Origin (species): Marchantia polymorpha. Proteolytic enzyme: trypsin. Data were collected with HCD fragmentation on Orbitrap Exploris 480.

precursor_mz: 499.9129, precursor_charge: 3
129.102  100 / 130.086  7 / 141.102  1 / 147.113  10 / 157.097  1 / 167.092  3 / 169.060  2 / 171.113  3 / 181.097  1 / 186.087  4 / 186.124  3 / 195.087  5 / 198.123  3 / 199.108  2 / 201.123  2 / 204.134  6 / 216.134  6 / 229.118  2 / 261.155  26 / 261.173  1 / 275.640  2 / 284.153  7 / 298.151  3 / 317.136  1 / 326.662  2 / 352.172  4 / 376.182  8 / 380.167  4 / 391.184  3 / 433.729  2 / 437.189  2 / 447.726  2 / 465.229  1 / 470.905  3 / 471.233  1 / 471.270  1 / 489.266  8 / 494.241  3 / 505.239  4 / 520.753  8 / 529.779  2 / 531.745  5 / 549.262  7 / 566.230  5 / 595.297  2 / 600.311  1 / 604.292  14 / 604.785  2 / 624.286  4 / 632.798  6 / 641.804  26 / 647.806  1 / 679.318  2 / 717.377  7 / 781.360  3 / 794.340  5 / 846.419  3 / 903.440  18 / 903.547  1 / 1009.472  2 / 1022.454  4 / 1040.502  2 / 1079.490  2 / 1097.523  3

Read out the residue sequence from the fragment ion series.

Precursor m/z = 499.9129, charge = 3+, neutral mass = 1496.717 Da.

Reading from the C-terminal end, the y series starts at water plus a proton (19.018):
y1 147.113: +128.095 = K
y2 204.134: +57.021 = G
y3 261.155: +57.021 = G
y4 376.182: +115.027 = D
y5 489.266: +113.084 = L/I
y6 604.292: +115.026 = D
y7 717.377: +113.085 = L/I
y8 846.419: +129.042 = E
y9 903.440: +57.021 = G
y10 1040.502: +137.062 = H
y11 1097.523: +57.021 = G
End of the y ladder to MH+: 400.20 = residues left unassigned

The b series goes from the N-terminus, and its starting value is a proton (1.007):
b2 216.134: +215.127 = a gap, perhaps K + S
b(n) 595.297: +379.163 = residues left unassigned
b(n) 781.360: +186.063 = a gap, perhaps W, or A + D, or E + G
b(n) 1009.472: +228.112 = a gap, perhaps D + L/I, or E + V, or M + P

Across the two ladders, b 216.134 to the complement of y 1097.523: 185.07 = a gap, perhaps A + N, or G + Q

Sequence with mass gaps: [215.127 Da][185.07 Da]GHGELDLDGGK. Leu and Ile weigh the same, so both are written L.

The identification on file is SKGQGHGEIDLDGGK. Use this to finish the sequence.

Gap 215.127 -> SK (215.127)
Gap 185.07 -> GQ (185.080)
Peptide mass: 1496.722 Da (calculated).

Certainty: very high, 99%
Peak annotations: {"129.102": "y(1)-H2O", "641.804": "y(13)++", "261.155": "y(3)", "903.440": "y(9)", "604.292": "y(6)", "147.113": "y(1)", "489.266": "y(5)", "376.182": "y(4)", "520.753": "y(10)++", "549.262": "y(11)++", "717.377": "y(7)", "130.086": "y(1)-NH3", "216.134": "b(2)", "632.798": "y(13)-H2O++", "204.134": "y(2)", "195.087": "internal GH", "186.087": "internal GQ", "505.239": "b(10)++", "380.167": "internal GQGH", "167.092": "internal GH-CO", "846.419": "y(8)", "391.184": "b(8)++", "1097.523": "y(11)", "470.905": "y(14)+++", "298.151": "b(6)++", "186.124": "y(2)-H2O", "494.241": "parent-NH3+++", "781.360": "b(8)", "198.123": "b(2)-H2O", "229.118": "internal ID", "199.108": "b(2)-NH3", "201.123": "internal ID-CO", "604.785": "y(12)-NH3++", "595.297": "b(6)", "447.726": "b(9)++", "1040.502": "y(10)", "326.662": "b(7)++", "1009.472": "b(10)", "647.806": "b(13)++"}